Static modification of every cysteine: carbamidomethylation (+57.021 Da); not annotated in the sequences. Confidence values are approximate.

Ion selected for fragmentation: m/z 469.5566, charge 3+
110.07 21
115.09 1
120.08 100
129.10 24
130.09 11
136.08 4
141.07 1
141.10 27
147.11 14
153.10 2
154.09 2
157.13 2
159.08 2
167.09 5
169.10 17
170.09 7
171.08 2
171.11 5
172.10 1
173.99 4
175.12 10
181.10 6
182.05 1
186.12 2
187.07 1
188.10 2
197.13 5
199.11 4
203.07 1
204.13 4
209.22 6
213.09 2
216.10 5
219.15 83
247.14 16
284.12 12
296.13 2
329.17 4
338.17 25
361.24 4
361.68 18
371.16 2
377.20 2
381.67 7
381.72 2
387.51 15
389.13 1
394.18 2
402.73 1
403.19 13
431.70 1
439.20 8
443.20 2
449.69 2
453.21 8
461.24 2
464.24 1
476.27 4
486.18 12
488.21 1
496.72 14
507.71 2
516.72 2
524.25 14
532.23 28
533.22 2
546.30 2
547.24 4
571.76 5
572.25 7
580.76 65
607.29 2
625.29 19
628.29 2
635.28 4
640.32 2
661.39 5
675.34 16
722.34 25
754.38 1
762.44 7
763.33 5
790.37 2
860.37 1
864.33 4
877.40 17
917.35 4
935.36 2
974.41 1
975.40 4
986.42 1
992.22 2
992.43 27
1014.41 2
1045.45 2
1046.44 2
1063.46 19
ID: FVPADSDERNEK (0.99)
Mods: none | Molecular formula: C59H91N17O23 | Calculated monoisotopic mass: 1405.6474 Da | Precursor error: +0.4 ppm | Backbone bonds with an ion: 8 of 11 | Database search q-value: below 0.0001 | Order not fixed by the main ion series: F1-V2, R9-E11
Fragment assignments:
120.08 immonium F
129.10 y1-H2O+
130.09 y1-NH3+
141.10 internal PA-CO
147.11 y1+
159.08 internal AD-CO
169.10 internal PA
187.07 internal AD
197.13 internal VP
203.07 internal DS
219.15 a2+
247.14 b2+
284.12 internal PAD
329.17 y5-H2O++
338.17 y5++
371.16 internal PADS
387.51 y10+++
389.13 internal ADSD
439.20 y7++
486.18 internal PADSD
488.21 y8-NH3++
496.72 y8++
532.23 y9++
546.30 y4+
571.76 y10-H2O++
572.25 y10-NH3++
580.76 y10++
675.34 y5+
790.37 y6+
860.37 y7-NH3+
877.40 y7+
974.41 y8-H2O+
975.40 y8-NH3+
992.43 y8+
1045.45 y9-H2O+
1046.44 y9-NH3+
1063.46 y9+
Likely also present: GGTPTAYDR, charge 2, m/z 469.22; its peaks: y1+ 175.12, b3+ 216.10, y3+ 453.21, y4+ 524.25, y5+ 625.29, y6+ 722.34

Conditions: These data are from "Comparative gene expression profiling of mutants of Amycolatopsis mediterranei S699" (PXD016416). The sample under study is from Amycolatopsis mediterranei S699. The sample: material: cells. The protein sample was treated with trypsin for digestion. Instrument for these spectra: Q Exactive.